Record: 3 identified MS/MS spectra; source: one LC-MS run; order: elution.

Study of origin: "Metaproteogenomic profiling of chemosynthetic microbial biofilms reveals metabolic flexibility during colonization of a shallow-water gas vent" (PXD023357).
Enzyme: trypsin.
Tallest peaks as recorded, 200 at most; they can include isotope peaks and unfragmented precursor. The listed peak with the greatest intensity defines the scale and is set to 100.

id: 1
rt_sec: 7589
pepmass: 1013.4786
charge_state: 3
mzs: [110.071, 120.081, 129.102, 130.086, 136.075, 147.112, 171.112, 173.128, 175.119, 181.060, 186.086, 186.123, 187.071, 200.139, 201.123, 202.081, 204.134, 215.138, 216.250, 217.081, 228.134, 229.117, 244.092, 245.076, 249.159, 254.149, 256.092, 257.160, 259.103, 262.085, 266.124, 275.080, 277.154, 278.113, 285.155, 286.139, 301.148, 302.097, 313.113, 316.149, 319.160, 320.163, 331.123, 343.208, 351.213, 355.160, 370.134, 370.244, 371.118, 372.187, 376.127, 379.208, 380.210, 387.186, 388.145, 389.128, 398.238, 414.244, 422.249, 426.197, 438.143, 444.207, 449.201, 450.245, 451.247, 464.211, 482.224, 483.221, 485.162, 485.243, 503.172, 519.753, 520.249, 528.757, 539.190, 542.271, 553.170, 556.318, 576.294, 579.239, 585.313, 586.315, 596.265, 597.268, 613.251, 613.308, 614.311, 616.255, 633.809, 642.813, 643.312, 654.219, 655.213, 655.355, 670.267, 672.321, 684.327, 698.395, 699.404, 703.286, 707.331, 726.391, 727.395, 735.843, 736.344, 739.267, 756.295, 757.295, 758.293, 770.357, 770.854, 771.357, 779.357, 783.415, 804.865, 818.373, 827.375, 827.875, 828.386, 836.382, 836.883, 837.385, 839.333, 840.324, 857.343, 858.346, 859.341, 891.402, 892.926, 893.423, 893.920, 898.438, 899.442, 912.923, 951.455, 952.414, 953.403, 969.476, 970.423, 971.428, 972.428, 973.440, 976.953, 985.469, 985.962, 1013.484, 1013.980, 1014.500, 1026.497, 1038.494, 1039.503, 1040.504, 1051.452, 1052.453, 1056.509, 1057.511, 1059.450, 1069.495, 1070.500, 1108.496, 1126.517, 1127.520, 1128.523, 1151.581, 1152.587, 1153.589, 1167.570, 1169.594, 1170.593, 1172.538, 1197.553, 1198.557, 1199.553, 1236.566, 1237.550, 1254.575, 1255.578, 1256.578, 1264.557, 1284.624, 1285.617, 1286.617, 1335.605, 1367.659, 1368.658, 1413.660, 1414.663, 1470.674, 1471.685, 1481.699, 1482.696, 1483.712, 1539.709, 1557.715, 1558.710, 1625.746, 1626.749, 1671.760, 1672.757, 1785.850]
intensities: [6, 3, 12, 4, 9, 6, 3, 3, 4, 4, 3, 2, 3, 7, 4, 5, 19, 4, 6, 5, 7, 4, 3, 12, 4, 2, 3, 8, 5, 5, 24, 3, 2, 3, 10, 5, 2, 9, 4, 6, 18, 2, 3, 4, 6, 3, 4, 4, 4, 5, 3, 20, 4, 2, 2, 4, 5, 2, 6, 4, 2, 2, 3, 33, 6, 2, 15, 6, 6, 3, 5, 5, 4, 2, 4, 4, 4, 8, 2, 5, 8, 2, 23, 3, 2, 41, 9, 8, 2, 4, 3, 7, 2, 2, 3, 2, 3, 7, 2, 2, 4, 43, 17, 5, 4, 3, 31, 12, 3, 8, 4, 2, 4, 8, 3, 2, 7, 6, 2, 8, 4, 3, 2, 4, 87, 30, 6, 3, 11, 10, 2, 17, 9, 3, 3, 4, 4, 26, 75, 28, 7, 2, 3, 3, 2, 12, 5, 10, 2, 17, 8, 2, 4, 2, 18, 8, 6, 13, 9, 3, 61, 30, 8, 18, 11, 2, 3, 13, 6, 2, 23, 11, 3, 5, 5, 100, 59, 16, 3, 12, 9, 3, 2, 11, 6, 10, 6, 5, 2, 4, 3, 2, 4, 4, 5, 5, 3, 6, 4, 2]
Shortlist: {"AGHLAYIGDASIDEGSNIGAGVITC(+57.02)NYDGK": "secure"}
Elemental formula: C129H200N36O47S
Theoretical neutral mass: 3037.4087 Da
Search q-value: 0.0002
Fragment ions:
147.112 y1 +K
204.134 y2 +G
319.160 y3 +D
482.224 y4 +Y
596.265 y5 +N
756.295 y6 +C(+57.02)
857.343 y7 +T
970.423 y8 +I
1069.495 y9 +V
1126.517 y10 +G
1197.553 y11 +A
1254.575 y12 +G
1367.659 y13 +I
684.327 y13++
1481.699 y14 +N
1625.746 y16 +GS
266.124 b3 +AGH
379.208 b4 +L
450.245 b5 +A
613.308 b6 +Y
726.391 b7 +I
783.415 b8 +G
898.438 b9 +D
969.476 b10 +A
485.243 b10++
1056.509 b11 +S
528.757 b11++
1169.594 b12 +I
1284.624 b13 +D
642.813 b13++
1413.660 b14 +E
707.331 b14++
1470.674 b15 +G
735.843 b15++
1557.715 b16 +S
779.357 b16++
1671.760 b17 +N
836.382 b17++
892.926 b18++ +I
985.469 b21++ +GAG
129.102 y1-H2O
130.086 y1-NH3
186.123 y2-H2O
301.148 y3-H2O
464.211 y4-H2O
579.239 y5-NH3
739.267 y6-NH3
370.134 y6-NH3++
839.333 y7-H2O
840.324 y7-NH3
952.414 y8-H2O
953.403 y8-NH3
1108.496 y10-H2O
1236.566 y12-H2O
1237.550 y12-NH3
804.865 y16-NH3++
1038.494 b11-H2O
519.753 b11-H2O++
1151.581 b12-H2O
576.294 b12-H2O++
633.809 b13-H2O++
1539.709 b16-H2O
770.357 b16-H2O++
827.375 b17-H2O++
912.923 b19-NH3++
976.953 b21-NH3++
351.213 a4
422.249 a5
585.313 a6
698.395 a7
171.112 IG internal
173.128 SI-CO internal
186.086 GAG internal
187.071 DA internal
200.139 NI-CO internal
201.123 SI internal
202.081 SN internal
215.138 IT internal
217.081 DE-CO internal
228.134 NI internal
229.117 ID internal
244.092 GDA internal
245.076 DE internal
249.159 YI-CO internal
259.103 GSN internal
262.085 TC(+57.02) internal
275.080 C(+57.02)N internal
277.154 YI internal
278.113 NY internal
285.155 NIG internal
286.139 IGD internal
302.097 DEG internal
316.149 SID internal
331.123 GDAS internal
372.187 GSNI internal
376.127 TC(+57.02)N internal
387.186 DASI internal
388.145 EGSN internal
389.128 DEGS internal
438.143 C(+57.02)NY internal
449.201 YIGD internal
539.190 TC(+57.02)NY internal
553.170 C(+57.02)NYD internal
110.071 H immonium
136.075 Y immonium
320.163 y3 13C
380.210 b4 13C
451.247 b5 13C
586.315 a6 13C
597.268 y5 13C
614.311 b6 13C
643.312 b13++ 13C
699.404 a7 13C
727.395 b7 13C
736.344 b15++ 13C
757.295 y6 13C
758.293 y6 13C2
770.854 b16-H2O++ 13C
771.357 b16-H2O++ 13C2
827.875 b17-H2O++ 13C
836.883 b17++ 13C
837.385 b17++ 13C2
858.346 y7 13C
893.423 b18++ 13C
893.920 b18++ 13C2
899.442 b9 13C
971.428 y8 13C
972.428 y8 13C2
973.440 y8 13C3
985.962 b21++ 13C
1039.503 b11-H2O 13C
1040.504 b11-H2O 13C2
1057.511 b11 13C
1070.500 y9 13C
1127.520 y10 13C
1128.523 y10 13C2
1152.587 b12-H2O 13C
1153.589 b12-H2O 13C2
1170.593 b12 13C
1198.557 y11 13C
1199.553 y11 13C2
1255.578 y12 13C
1256.578 y12 13C2
1285.617 b13 13C
1286.617 b13 13C2
1368.658 y13 13C
1414.663 b14 13C
1471.685 b15 13C
1482.696 y14 13C
1483.712 y14 13C2
1558.710 b16 13C
1626.749 y16 13C
1672.757 b17 13C

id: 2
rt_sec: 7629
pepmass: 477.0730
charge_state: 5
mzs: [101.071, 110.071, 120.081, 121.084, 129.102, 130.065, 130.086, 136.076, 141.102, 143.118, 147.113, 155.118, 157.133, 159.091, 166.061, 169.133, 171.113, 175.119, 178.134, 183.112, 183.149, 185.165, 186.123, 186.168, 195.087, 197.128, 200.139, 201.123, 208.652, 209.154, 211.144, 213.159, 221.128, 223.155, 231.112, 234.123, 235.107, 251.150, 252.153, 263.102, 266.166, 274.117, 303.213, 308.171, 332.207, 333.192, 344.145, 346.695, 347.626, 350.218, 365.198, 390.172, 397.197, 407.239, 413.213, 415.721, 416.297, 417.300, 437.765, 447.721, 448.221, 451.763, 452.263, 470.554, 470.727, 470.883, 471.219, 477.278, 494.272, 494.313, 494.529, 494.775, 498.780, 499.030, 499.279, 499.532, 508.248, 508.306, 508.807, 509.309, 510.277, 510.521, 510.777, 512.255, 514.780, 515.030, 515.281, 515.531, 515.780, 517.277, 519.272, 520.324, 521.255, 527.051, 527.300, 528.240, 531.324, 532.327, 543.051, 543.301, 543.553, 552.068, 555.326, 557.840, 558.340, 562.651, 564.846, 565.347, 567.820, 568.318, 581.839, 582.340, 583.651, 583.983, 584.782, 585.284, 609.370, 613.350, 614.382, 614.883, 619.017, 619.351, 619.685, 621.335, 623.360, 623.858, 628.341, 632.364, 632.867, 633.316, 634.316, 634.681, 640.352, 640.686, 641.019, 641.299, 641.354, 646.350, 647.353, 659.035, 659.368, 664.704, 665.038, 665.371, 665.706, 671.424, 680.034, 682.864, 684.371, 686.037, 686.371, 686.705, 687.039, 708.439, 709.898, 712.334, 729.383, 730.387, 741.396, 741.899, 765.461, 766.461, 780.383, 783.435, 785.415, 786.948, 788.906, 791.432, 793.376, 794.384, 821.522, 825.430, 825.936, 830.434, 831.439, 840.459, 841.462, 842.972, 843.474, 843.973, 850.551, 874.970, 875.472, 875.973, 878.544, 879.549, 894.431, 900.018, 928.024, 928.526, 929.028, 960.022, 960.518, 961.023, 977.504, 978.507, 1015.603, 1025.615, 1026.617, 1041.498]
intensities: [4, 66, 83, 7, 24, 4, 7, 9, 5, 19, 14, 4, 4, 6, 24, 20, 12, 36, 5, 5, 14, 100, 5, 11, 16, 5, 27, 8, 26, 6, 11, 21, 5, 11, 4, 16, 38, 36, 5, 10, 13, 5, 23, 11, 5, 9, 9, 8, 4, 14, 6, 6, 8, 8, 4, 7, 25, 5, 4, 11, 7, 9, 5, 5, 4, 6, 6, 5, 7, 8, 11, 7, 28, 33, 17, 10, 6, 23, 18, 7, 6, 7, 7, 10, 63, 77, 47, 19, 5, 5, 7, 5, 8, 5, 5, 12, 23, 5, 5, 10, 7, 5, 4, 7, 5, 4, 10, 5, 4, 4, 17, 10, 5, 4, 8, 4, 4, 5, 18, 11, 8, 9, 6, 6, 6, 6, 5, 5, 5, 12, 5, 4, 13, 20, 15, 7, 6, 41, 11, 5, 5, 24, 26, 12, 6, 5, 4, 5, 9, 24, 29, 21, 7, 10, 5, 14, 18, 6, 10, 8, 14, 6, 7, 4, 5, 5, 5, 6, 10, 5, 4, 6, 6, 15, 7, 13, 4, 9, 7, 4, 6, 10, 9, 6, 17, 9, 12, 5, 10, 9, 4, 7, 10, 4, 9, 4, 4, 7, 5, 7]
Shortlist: {"LVIHGLVERPLIFTM(+15.99)DDLKR": "secure"}
Elemental formula: C108H181N29O29S
Theoretical neutral mass: 2380.3301 Da
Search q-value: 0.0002
Fragment ions:
175.119 y1 +R
303.213 y2 +K
416.297 y3 +L
208.652 y3++
531.324 y4 +D
266.166 y4++
646.350 y5 +D
397.197 y6++ +M(+15.99)
894.431 y7 +T
447.721 y7++
1041.498 y8 +F
521.255 y8++
682.864 y11++ +PLI
825.430 y13++ +ER
874.970 y14++ +V
583.651 y14+++
960.022 y16++ +GL
640.352 y16+++
686.037 y17+++ +H
213.159 b2 +LV
520.324 b5 +IHG
557.840 b10++
614.382 b11++ +L
200.139 y3-NH3++
628.341 y5-H2O
729.383 y6-CH4SO
365.198 y6-CH4SO++
830.434 y7-CH4SO
415.721 y7-CH4SO++
977.504 y8-CH4SO
842.972 y14-CH4SO++
928.024 y16-CH4SO++
185.165 a2
308.171 IHG internal
344.145 DDL internal
350.218 VIH internal
407.239 VIHG internal
110.071 H immonium
120.081 F immonium
121.084 F immonium 13C
186.168 a2 13C
209.154 y3++ 13C
417.300 y3 13C
448.221 y7++ 13C
532.327 y4 13C
558.340 b10++ 13C
583.983 y14+++ 13C
614.883 b11++ 13C
640.686 y16+++ 13C
641.019 y16+++ 13C2
641.354 y16+++ 13C3
647.353 y5 13C
686.371 y17+++ 13C
686.705 y17+++ 13C2
687.039 y17+++ 13C3
730.387 y6-CH4SO 13C
825.936 y13++ 13C
831.439 y7-CH4SO 13C
843.474 y14-CH4SO++ 13C
843.973 y14-CH4SO++ 13C2
875.472 y14++ 13C
875.973 y14++ 13C2
928.526 y16-CH4SO++ 13C
929.028 y16-CH4SO++ 13C2
960.518 y16++ 13C
961.023 y16++ 13C2
978.507 y8-CH4SO 13C

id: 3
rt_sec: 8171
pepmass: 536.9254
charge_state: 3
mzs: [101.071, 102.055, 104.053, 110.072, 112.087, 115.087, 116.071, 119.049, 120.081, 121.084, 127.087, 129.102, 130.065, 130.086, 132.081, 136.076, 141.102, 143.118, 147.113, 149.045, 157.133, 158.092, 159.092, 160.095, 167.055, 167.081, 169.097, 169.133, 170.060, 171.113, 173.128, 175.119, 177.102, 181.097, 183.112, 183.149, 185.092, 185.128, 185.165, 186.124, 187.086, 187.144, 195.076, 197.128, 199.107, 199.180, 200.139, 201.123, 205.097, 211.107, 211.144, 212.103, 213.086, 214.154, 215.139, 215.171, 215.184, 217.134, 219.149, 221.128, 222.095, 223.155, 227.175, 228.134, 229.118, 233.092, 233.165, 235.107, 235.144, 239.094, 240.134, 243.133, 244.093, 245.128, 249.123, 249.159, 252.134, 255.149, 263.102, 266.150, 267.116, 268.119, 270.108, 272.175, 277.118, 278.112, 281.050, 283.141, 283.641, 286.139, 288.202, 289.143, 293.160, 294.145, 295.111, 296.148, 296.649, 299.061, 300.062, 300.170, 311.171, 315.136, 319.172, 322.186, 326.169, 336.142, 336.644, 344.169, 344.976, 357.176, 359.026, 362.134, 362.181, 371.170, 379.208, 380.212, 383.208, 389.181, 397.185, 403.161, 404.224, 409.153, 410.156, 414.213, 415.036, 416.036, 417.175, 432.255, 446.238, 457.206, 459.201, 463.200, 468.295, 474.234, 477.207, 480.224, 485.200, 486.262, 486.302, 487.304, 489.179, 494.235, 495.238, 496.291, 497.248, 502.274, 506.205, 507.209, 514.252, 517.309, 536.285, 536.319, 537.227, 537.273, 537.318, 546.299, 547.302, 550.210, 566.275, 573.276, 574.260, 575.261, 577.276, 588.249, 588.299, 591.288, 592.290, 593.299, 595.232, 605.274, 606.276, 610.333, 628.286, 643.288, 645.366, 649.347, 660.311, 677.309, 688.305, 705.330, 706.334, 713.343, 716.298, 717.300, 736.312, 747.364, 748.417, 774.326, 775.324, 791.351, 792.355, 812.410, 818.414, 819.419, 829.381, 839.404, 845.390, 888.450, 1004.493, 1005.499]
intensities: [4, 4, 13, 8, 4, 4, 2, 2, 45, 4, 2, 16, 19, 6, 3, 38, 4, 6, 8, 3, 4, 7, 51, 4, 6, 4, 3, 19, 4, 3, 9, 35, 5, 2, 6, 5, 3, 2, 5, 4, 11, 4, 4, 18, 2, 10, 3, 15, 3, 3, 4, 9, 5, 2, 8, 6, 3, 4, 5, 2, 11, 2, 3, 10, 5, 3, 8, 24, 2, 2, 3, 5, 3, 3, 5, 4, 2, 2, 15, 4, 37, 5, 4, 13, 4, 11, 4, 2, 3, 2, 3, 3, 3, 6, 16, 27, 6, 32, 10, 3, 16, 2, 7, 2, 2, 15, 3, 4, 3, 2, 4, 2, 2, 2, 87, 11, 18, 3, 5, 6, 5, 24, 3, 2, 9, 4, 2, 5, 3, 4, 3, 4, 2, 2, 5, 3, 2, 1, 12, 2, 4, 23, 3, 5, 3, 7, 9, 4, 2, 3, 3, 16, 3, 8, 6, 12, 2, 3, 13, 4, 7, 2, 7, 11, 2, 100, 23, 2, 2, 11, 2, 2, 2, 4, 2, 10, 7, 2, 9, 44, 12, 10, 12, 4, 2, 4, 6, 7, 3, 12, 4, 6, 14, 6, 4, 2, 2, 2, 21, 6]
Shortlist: {"MYNPVWINPDGFR": "secure"}
Elemental formula: C75H105N19O19S
Theoretical neutral mass: 1607.7555 Da
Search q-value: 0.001
Fragment ions:
175.119 y1 +R
322.186 y2 +F
379.208 y3 +G
494.235 y4 +D
591.288 y5 +P
296.148 y5++
705.330 y6 +N
818.414 y7 +I
1004.493 y8 +W
295.111 b2 +MY
409.153 b3 +N
506.205 b4 +P
605.274 b5 +V
791.351 b6 +W
158.092 y1-NH3
362.181 y3-NH3
477.207 y4-NH3
573.276 y5-H2O
574.260 y5-NH3
688.305 y6-NH3
489.179 b4-NH3
588.249 b5-NH3
774.326 b6-NH3
267.116 a2
577.276 a5
169.133 PV-CO internal
177.102 GF-CO internal
185.092 PD-CO internal
197.128 PV internal
200.139 IN-CO internal
205.097 GF internal
212.103 NP internal
213.086 PD internal
228.134 IN internal
270.108 PDG internal
272.175 WI-CO internal
278.112 YN internal
300.170 WI internal
311.171 NPV internal
383.208 PVW internal
414.213 WIN internal
417.175 PDGF internal
474.234 YNPV internal
496.291 PVWI internal
497.248 NPVW internal
610.333 PVWIN internal
104.053 M immonium
112.087 R-NH3 immonium
120.081 F immonium
136.076 Y immonium
159.092 W immonium
121.084 F immonium 13C
160.095 W immonium 13C
268.119 a2 13C
296.649 y5++ 13C
380.212 y3 13C
410.156 b3 13C
495.238 y4 13C
507.209 b4 13C
575.261 y5-NH3 13C
592.290 y5 13C
606.276 b5 13C
706.334 y6 13C
775.324 b6-NH3 13C
792.355 b6 13C
819.419 y7 13C
1005.499 y8 13C